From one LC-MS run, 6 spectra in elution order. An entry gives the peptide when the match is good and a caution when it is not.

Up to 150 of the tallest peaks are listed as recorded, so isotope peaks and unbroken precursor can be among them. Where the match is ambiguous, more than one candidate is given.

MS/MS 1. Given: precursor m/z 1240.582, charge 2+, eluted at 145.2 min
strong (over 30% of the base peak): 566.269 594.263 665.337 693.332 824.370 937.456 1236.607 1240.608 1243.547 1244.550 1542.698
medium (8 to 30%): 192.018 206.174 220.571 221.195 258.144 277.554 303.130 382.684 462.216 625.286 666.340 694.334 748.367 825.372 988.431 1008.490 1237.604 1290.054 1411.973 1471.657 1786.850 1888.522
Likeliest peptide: GGLGDGHVMIALDPASSEFYDAEK as its M+1 isotope
Probability correct: 0.90
Marked peaks:
258.144: y2-H2O
462.216: y4
566.269: a7
594.263: b7
625.286: y5
665.337: a8
666.340: a8 13C
693.332: b8
694.334: b8 13C
824.370: b9
825.372: b9 13C
937.456: b10
988.431: y8
1008.490: b11
1236.607: b13
1237.604: b13 13C
1243.547: y11
1244.550: y11 13C
1471.657: y13
1542.698: y14

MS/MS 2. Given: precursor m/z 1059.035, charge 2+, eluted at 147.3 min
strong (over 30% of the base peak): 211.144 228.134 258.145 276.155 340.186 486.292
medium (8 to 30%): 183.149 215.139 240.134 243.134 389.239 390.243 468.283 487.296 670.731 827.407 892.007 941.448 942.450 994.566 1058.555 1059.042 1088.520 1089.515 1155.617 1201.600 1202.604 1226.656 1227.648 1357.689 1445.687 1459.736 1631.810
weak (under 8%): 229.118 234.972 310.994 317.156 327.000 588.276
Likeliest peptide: VQLDSFHNFIQ[Deamidated]DSVPLEK
Probability correct: 0.45
Alternatives: VQLDSFHNFIQDSVPLEK as its M+1 isotope (confidence 0.40)
Marked peaks, taking the likeliest candidate:
183.149: internal PL-CO
211.144: internal PL
215.139: internal IQ[Deamidated]-CO
228.134: b2
229.118: internal LD
243.134: internal IQ[Deamidated]
258.145: y2-H2O
276.155: y2
340.186: internal PLE
389.239: y3
468.283: y4-H2O
486.292: y4
487.296: y4 13C
827.407: b7
941.448: b8
942.450: b8 13C
1088.520: b9
1089.515: b9 13C
1201.600: b10
1202.604: b10 13C
1445.687: b12

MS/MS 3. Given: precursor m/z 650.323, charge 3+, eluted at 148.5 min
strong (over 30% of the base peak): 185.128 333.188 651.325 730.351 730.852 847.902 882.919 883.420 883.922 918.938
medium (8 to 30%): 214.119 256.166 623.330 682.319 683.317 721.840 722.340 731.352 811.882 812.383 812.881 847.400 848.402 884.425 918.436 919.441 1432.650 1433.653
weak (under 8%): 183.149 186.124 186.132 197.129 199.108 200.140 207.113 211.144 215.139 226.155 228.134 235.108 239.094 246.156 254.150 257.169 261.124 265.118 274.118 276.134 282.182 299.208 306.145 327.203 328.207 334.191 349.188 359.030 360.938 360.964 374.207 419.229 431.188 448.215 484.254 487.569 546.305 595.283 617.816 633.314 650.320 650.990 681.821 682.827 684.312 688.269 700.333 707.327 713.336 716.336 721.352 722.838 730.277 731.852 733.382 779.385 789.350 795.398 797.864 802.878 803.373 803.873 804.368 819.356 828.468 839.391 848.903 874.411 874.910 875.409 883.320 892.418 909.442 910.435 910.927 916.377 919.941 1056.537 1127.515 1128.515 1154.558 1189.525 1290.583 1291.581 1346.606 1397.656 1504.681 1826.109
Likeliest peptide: none found

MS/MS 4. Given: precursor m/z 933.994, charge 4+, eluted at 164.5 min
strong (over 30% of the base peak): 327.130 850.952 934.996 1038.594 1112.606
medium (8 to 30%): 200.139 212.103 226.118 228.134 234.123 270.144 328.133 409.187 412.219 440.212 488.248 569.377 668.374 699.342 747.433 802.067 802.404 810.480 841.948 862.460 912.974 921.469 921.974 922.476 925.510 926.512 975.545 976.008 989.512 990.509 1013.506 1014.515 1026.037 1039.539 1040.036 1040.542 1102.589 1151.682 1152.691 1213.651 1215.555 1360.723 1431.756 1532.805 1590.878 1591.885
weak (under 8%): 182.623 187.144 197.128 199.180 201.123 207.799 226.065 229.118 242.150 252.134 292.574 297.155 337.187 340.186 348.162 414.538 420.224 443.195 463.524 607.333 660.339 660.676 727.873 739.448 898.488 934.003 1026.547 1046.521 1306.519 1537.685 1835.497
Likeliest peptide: TRPELAMVDSDKGITNLHVPNDIIIDASM[Oxidation]PVVVR as its M+1 isotope
Probability correct: 0.85
Marked peaks:
569.377: y5
660.339: b18+++
660.676: b18+++ 13C
668.374: b6
739.448: y7-CH4SO
802.067: b22+++
802.404: b22+++ 13C
810.480: y8-CH4SO
898.488: b8
912.974: b17-NH3++
921.469: b17++
921.974: b17++ 13C
922.476: b17++ 13C2
925.510: y9-CH4SO
926.512: y9-CH4SO 13C
989.512: y9
990.509: y9 13C
1013.506: b9
1014.515: b9 13C
1038.594: y10-CH4SO
1039.539: b19++
1040.036: b19++ 13C
1040.542: b19++ 13C2
1102.589: y10
1151.682: y11-CH4SO
1152.691: y11-CH4SO 13C
1215.555: b11
1532.805: y28++
1590.878: y15-CH4SO
1591.885: y15-CH4SO 13C

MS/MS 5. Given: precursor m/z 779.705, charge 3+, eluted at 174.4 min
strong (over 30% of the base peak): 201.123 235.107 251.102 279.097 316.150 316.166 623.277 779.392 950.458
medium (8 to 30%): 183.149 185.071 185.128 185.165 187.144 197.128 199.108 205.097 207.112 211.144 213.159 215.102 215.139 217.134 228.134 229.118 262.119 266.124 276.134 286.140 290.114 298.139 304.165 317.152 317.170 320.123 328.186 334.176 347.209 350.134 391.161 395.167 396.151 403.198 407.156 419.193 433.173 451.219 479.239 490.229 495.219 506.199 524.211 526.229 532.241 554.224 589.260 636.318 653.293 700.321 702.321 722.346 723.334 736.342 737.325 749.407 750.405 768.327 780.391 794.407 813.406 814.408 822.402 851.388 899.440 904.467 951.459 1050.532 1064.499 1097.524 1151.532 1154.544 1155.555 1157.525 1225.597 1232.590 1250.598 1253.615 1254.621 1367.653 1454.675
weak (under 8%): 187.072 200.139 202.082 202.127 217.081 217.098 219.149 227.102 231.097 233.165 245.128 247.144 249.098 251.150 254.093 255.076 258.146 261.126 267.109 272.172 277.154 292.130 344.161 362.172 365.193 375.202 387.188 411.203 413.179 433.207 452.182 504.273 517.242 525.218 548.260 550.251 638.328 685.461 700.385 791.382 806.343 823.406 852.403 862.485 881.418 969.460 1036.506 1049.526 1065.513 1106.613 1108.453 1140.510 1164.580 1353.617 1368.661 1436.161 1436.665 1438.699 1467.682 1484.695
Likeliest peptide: TVDYAGFVDLVEEHQVNSW[Oxidation]L
Probability correct: 0.40
Marked peaks:
201.123: b2
202.127: b2 13C
276.134: internal AGF
292.130: internal YAG
298.139: b3-H2O
304.165: internal GFV
316.150: b3
316.166: y2-H2O
317.152: b3 13C
317.170: y2-H2O 13C
328.186: internal VDL
334.176: y2
350.134: internal DYA
362.172: internal FVD
365.193: internal HQV
375.202: internal AGFV
395.167: internal EHQ
396.151: internal EEH
403.198: y3-H2O
407.156: internal DYAG
419.193: internal GFVD
479.239: internal HQVN
495.219: internal VEEH
517.242: y4-H2O
524.211: internal EEHQ
525.218: internal EEHQ 13C
532.241: b5-H2O
550.251: b5
589.260: b6-H2O
852.403: b15++
881.418: y7-H2O
899.440: y7
1140.510: y9-NH3
1157.525: y9
1467.682: y12-NH3
1484.695: y12

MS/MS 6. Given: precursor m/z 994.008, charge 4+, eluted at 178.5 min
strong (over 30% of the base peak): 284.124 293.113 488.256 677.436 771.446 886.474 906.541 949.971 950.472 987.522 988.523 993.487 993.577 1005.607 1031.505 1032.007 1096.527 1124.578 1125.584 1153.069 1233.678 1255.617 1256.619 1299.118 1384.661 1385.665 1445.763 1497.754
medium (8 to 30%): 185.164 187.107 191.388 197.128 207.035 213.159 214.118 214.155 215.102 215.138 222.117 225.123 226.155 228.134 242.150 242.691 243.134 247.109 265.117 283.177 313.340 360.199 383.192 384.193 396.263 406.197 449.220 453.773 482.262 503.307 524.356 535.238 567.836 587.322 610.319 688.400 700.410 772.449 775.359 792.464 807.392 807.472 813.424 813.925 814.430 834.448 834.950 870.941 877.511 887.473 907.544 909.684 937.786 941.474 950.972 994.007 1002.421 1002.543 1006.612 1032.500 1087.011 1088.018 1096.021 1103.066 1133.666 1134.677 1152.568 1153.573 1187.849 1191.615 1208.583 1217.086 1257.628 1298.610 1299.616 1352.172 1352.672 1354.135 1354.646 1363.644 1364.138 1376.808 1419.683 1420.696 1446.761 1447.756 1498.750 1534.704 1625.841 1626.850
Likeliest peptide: KPGKLPADVVQLEYELEYGTDKIEMHTDALVQGQR as its M+2 isotope
Probability correct: 0.98
Marked peaks:
185.164: internal LV-CO
187.107: internal DV-CO
213.159: internal LV
214.155: internal QL-CO
215.102: internal DV
215.138: internal LE-CO
225.123: internal LE-H2O
226.155: b2
228.134: internal VQ
242.150: internal QL
243.134: internal LE
265.117: internal EY-CO
283.177: b3
284.124: internal PAD
293.113: internal EY
360.199: y3
383.192: internal PADV
384.193: internal PADV 13C
396.263: internal PGKL
406.197: internal LEY
453.773: b9++
482.262: internal PADVV
488.256: y4
503.307: b10++
524.356: b5
535.238: internal LEYE
587.322: y5
610.319: internal PADVVQ
688.400: b13++
700.410: y6
771.446: y7
772.449: y7 13C
807.472: b8
813.424: y14++
813.925: y14++ 13C
814.430: y14++ 13C2
834.448: b15++
834.950: b15++ 13C
870.941: y15++
886.474: y8
887.473: y8 13C
906.541: b9
907.544: b9 13C
949.971: y17++
950.472: y17++ 13C
950.972: y17++ 13C2
987.522: y9
988.523: y9 13C
1005.607: b10
1006.612: b10 13C
1031.505: y18++
1032.007: y18++ 13C
1032.500: y18++ 13C2
1087.011: y19-H2O++
1096.021: y19++
1096.527: y19++ 13C
1124.578: y10
1125.584: y10 13C
1133.666: b11
1134.677: b11 13C
1152.568: y20++
1153.069: y20++ 13C
1153.573: y20++ 13C2
1208.583: y21-NH3++
1217.086: y21++
1255.617: y11
1256.619: y11 13C
1257.628: y11 13C2
1298.610: y22++
1299.118: y22++ 13C
1299.616: y22++ 13C2
1354.135: y23-H2O++
1354.646: y23-H2O++ 13C
1384.661: y12
1385.665: y12 13C
1419.683: y24++
1497.754: y13
1498.750: y13 13C
1625.841: y14
1626.850: y14 13C

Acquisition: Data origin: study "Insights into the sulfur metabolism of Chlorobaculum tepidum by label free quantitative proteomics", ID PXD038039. Organism: Chlorobaculum tepidum TLS. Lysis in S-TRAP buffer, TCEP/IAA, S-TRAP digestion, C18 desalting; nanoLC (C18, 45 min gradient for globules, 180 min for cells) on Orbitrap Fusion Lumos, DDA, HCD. Sample conditions: material: whole cell lysate; time: 20 hours post incubation. Proteolysis: trypsin. Tandem mass spectra were obtained by HCD.